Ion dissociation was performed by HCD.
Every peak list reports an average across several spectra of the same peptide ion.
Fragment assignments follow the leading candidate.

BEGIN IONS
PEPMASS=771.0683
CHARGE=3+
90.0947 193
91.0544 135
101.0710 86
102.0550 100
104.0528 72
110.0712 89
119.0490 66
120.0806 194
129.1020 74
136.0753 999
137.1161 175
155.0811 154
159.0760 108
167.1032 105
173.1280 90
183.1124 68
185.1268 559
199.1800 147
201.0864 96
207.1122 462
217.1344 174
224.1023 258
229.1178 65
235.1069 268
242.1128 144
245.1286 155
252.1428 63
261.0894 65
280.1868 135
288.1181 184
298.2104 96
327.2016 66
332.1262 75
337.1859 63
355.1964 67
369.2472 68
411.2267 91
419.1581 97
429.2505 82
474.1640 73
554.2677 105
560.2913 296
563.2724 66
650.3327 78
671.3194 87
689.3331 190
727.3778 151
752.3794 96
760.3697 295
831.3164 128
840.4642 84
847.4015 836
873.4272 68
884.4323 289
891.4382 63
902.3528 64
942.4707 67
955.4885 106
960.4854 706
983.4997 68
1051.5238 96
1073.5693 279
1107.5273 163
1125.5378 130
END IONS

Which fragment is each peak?
185.1268  y1 +R[+10.0083]
298.2104  y2 +L
429.2505  y3 +M
560.2913  y4 +M
689.3331  y5 +E
760.3697  y6 +A
847.4015  y7 +S
960.4854  y8 +L
1073.5693  y9 +I
235.1069  b2 +YA
671.3194  b6
884.4323  b8 +VN
1125.5378  b11 +PGS
563.2724  b11++
942.4707  y8-H2O
752.3794  b7-H2O
1107.5273  b11-H2O
554.2677  b11-H2O++
207.1122  a2
155.0811  internal-PG
159.0760  internal-SA
201.0864  internal-AE
217.1344  internal-ML-CO
224.1023  internal-PGS-H2O
242.1128  internal-PGS
245.1286  internal-ML
252.1428  internal-DK[+8.0142]
261.0894  internal-EM
288.1181  internal-SAE
332.1262  internal-AEM
355.1964  internal-PGSI
419.1581  internal-SAEM
101.0710  imm. Q
102.0550  imm. E
104.0528  imm. M
136.0753  imm. Y

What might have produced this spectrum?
{"YAGQDK[+8.0142]VNPGSIILSAEMMLR[+10.0083]": "99%"}